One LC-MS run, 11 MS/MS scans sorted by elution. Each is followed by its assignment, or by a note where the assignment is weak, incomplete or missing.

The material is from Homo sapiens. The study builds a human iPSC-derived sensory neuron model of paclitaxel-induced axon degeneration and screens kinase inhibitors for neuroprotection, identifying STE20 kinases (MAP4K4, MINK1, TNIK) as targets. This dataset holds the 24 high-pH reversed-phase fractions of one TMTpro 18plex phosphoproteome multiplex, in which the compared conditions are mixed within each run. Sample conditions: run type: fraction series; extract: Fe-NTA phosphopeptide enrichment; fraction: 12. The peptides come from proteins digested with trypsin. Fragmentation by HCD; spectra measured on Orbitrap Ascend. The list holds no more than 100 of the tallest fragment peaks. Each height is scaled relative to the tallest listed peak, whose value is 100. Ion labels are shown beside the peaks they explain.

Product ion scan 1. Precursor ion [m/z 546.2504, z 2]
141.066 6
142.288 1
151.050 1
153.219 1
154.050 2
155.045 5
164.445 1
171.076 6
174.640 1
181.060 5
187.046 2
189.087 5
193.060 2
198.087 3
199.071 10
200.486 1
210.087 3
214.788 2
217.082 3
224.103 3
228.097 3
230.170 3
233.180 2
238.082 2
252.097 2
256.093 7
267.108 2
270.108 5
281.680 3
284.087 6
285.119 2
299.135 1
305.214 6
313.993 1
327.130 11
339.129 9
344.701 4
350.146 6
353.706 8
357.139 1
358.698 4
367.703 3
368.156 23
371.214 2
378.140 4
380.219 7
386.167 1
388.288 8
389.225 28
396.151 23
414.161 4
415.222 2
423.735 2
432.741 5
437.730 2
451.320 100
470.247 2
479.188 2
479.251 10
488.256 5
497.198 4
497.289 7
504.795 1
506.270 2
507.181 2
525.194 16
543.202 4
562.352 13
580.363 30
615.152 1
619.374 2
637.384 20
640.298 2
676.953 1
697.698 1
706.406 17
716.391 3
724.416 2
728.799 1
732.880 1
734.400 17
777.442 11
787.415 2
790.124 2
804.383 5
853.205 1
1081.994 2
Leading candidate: no reliable match

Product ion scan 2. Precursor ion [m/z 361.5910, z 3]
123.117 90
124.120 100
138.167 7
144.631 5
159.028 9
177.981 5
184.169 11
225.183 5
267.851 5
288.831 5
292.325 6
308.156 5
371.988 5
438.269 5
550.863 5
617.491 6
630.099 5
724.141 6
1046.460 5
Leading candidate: no reliable match

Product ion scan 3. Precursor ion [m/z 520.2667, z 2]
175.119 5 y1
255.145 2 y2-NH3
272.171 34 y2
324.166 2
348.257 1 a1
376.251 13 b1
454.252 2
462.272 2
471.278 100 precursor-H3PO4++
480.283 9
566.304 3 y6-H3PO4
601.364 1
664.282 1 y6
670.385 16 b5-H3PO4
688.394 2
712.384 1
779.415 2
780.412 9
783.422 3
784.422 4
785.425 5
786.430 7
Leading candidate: [TMTpro]-AS[Phospho]PAGPR
How sure: uncertain
Competing matches: n/a

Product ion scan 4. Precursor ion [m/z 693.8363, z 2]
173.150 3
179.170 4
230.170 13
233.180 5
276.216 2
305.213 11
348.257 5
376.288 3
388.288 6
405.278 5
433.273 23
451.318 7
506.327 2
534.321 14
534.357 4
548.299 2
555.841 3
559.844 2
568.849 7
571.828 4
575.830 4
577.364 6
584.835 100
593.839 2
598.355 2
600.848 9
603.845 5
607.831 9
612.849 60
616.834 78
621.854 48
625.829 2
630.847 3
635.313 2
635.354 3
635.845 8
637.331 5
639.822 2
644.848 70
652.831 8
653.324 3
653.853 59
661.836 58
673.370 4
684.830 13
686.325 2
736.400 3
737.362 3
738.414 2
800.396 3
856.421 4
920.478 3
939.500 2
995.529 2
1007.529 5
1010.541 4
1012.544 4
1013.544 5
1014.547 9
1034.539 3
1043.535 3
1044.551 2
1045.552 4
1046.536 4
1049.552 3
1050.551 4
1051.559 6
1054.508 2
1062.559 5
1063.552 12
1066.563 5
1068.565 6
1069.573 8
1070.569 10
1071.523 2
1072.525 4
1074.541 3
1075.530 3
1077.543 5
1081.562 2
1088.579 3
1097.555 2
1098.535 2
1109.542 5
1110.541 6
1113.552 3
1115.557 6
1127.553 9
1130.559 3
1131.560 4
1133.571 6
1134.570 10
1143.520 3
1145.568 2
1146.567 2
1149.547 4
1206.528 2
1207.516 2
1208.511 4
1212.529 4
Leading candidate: none found

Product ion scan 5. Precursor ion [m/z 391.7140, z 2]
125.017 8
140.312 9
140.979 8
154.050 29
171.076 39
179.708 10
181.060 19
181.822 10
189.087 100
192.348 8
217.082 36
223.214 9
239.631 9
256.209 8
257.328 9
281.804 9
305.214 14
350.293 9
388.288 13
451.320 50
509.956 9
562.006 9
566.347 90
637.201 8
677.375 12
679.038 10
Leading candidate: unknown

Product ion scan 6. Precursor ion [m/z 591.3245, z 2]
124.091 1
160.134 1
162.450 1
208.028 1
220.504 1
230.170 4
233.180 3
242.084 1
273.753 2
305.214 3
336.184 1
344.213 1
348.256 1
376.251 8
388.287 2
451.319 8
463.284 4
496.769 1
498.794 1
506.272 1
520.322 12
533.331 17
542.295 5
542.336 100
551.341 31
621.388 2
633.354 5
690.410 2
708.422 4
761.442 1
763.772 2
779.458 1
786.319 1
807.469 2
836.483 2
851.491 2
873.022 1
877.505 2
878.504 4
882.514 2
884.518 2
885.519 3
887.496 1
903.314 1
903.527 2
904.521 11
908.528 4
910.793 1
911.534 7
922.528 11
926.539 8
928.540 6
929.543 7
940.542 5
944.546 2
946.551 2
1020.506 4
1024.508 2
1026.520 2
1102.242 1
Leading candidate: none found

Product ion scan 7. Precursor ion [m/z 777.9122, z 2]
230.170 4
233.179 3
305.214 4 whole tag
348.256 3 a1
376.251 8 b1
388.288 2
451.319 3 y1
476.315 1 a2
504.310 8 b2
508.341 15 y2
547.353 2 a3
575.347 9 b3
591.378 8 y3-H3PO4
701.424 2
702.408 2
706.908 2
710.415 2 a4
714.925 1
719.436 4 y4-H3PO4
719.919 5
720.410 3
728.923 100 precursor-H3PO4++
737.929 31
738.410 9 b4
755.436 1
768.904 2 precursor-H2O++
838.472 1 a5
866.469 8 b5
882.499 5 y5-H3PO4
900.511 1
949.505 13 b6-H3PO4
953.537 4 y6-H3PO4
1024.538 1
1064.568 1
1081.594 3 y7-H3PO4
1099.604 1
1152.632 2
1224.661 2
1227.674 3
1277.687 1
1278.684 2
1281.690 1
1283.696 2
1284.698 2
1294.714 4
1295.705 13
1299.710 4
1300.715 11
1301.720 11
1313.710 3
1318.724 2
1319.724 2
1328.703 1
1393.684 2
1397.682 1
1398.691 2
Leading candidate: [TMTpro]-AQAYQT[Phospho]GK[TMTpro]
How sure: secure
Competing matches: n/a
Modifications: a TMTpro tag on the N-terminus, phosphorylation on T6 and a TMTpro tag on K8 | Calculated monoisotopic mass: 1553.8100 Da | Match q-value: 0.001

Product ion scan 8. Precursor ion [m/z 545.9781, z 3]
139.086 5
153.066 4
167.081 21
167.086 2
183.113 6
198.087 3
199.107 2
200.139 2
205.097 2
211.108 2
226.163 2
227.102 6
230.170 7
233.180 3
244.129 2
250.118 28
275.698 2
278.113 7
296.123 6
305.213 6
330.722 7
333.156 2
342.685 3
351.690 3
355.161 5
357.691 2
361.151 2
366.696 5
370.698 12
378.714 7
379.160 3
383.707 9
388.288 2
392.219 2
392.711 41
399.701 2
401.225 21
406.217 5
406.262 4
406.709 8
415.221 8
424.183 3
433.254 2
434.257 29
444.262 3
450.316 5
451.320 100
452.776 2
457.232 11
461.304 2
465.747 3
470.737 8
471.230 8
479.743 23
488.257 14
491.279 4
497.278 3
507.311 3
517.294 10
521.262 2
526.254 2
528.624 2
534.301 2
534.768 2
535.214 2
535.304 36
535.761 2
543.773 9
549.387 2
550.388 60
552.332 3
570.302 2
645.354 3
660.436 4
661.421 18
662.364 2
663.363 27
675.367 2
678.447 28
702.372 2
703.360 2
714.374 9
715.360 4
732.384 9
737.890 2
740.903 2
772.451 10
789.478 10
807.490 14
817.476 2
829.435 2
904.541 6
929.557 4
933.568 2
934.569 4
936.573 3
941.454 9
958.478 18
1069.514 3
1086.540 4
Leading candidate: none found

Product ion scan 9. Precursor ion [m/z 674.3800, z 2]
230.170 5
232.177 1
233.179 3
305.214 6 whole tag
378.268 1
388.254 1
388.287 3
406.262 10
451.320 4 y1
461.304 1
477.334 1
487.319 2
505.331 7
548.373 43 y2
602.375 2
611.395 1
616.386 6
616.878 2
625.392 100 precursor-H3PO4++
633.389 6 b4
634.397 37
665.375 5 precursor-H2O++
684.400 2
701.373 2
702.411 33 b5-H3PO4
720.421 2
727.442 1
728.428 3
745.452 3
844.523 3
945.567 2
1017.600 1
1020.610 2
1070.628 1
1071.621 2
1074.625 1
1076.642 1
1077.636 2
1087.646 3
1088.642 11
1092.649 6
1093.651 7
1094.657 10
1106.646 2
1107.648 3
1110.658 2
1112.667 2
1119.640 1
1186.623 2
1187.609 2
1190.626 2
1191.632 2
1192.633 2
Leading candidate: [TMTpro]-GIASS[Phospho]PK[TMTpro]
How sure: outside chance
Competing matches: n/a

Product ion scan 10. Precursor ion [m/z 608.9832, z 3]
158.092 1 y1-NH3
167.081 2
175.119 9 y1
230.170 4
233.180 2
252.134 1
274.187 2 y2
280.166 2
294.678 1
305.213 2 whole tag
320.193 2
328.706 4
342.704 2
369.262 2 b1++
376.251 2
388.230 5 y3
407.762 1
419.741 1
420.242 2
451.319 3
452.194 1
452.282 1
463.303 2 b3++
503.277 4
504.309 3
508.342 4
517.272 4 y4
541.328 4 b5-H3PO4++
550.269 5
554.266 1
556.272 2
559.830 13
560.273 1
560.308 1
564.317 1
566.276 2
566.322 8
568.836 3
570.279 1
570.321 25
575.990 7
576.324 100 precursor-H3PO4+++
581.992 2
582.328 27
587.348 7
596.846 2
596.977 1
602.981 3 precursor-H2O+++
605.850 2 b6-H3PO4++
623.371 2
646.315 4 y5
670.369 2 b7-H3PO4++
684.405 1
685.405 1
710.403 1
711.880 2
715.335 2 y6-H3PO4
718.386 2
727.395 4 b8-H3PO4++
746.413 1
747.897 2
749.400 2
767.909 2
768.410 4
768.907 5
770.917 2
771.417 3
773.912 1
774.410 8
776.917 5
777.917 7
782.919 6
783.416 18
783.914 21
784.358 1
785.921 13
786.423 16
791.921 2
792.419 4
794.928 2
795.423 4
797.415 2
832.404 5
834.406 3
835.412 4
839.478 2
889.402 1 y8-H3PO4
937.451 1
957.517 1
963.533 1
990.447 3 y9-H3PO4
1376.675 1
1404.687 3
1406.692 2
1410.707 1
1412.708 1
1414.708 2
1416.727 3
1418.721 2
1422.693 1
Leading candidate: [TMTpro]-K[TMTpro]TSSS[Phospho]EENVR
How sure: favoured
Competing matches: [TMTpro]-K[TMTpro]TSS[Phospho]SEENVR [outside chance]
Positional isomers that this scan does not fully resolve.
Organism: Homo sapiens

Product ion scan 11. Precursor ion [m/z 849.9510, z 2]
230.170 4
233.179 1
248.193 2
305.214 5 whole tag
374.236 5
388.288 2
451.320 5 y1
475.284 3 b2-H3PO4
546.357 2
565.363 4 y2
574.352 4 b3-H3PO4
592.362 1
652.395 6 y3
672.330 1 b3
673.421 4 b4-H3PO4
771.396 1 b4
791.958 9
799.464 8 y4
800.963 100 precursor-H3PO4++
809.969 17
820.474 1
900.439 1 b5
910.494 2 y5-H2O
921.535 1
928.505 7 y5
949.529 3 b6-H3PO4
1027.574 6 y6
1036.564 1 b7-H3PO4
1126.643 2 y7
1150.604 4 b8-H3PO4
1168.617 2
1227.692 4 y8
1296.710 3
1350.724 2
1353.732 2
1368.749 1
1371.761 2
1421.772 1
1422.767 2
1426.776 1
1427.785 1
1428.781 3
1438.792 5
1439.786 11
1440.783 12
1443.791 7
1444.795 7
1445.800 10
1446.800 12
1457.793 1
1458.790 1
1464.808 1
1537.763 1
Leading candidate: [TMTpro]-S[Phospho]TVVEFSNK[TMTpro]
How sure: secure
Competing matches: n/a
Modifications: a TMTpro tag on the N-terminus, phosphorylation on S1 and a TMTpro tag on K9 | Calculated monoisotopic mass: 1697.8886 Da | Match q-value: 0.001 | Organism: Homo sapiens